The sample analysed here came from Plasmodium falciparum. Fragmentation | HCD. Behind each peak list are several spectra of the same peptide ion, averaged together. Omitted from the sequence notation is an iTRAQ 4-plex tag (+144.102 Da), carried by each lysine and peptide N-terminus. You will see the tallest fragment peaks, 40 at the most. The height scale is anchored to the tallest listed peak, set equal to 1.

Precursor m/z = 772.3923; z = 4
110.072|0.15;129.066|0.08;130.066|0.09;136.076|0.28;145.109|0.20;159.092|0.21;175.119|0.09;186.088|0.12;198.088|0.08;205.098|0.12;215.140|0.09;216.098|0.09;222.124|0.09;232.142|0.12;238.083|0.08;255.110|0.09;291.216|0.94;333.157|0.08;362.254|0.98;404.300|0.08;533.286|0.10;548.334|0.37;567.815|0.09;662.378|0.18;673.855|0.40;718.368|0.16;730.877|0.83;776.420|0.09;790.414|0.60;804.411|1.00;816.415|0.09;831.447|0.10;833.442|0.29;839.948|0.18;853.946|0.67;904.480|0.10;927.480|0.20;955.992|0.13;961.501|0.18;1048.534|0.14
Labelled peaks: y1 +K (291.216), y2 +A (362.254), y3 +W (548.334), y4 +N (662.378), y5 +N (776.420), y6 +G (833.442), y7 +A (904.480), y8 +G (961.501), y9 +S (1048.534), b1 +S (232.142), b4 +GPF (533.286), b6 +GQ (718.368), b7 +I (831.447), b9^2 +FR (567.815), b11^2 +PD (673.855), b12^2 +N (730.877), b13^2 +F (804.411), b14^2 +V (853.946), b15^2 +F (927.480), b16^2 +G (955.992), y6-17 (816.415), int. GA (129.066), int. GQ (186.088), int. QS-18 (198.088), int. FG (205.098), int. QS (216.098), int. FGQ (333.157), Imm-W (159.092), intact tag (145.109)
Interpretation: SGPFGQIFRPDNFVFGQSGAGNNWAK [0.99]
Chemical formula: C136[13C]6H204N38[15N]2O38
Monoisotopic mass: 3085.5402 Da
Explained intensity: 82%
Bonds covered: 20 of 25
Order not shown by the fragments: G2-F4, G5-Q6, F8-R9, P10-D11